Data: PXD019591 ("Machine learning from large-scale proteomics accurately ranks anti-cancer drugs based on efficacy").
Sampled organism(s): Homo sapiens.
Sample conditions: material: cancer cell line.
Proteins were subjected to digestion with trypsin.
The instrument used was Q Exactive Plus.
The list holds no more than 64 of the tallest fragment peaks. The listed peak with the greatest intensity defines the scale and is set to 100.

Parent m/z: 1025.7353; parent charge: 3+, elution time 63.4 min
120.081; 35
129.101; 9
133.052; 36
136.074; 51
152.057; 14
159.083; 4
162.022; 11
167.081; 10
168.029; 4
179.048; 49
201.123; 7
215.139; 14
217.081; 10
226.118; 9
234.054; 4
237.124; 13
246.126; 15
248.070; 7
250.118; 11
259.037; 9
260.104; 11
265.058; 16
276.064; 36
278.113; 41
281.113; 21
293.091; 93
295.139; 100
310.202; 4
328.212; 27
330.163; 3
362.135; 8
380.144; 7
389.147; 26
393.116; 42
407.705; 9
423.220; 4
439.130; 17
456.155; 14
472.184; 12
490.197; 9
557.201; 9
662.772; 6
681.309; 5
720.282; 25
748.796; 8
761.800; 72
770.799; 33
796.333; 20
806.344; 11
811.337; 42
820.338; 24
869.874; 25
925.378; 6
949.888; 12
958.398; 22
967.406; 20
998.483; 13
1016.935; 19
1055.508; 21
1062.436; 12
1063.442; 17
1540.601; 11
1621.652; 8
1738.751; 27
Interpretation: S[Phospho]PQPPVEEEDEHFDDTVVC[Carbamidomethyl]LDTYNC[Carbamidomethyl], fairly high
Formula: C126H184N31O53PS2; Calculated monoisotopic mass: 3074.1835 Da; Precursor error: +0.2 ppm; Bonds covered: 7 of 24; Protein match: Heterogeneous nuclear ribonucleoprotein U (HNRNPU, Q00839); Measured neutral mass: 3074.184 Da; Peptide ends: one end was not made by the enzyme; Order taken from the database: S1-P2, P4-H12, F13-D21
Assignments:
m/z 120.081: imm. F
m/z 136.074: imm. Y
m/z 167.081: b2-98
m/z 179.048: y1
m/z 201.123: internal TV
m/z 217.081: internal DT
m/z 226.118: internal PQ
m/z 250.118: internal YN-28
m/z 260.104: internal VC[Carbamidomethyl]
m/z 265.058: b2
m/z 276.064: y2-17
m/z 278.113: internal YN
m/z 293.091: y2
m/z 295.139: b3-98
m/z 330.163: internal LDT
m/z 362.135: internal DTY-18
m/z 380.144: internal DTY
m/z 389.147: internal C[Carbamidomethyl]LD
m/z 393.116: b3
m/z 423.220: internal PPVE
m/z 439.130: y3-17
m/z 456.155: y3
m/z 490.197: internal C[Carbamidomethyl]LDT
m/z 557.201: y4
m/z 681.309: internal PPVEEE
m/z 967.406: b17-98^2
m/z 1016.935: b18-98^2
m/z 1621.652: y13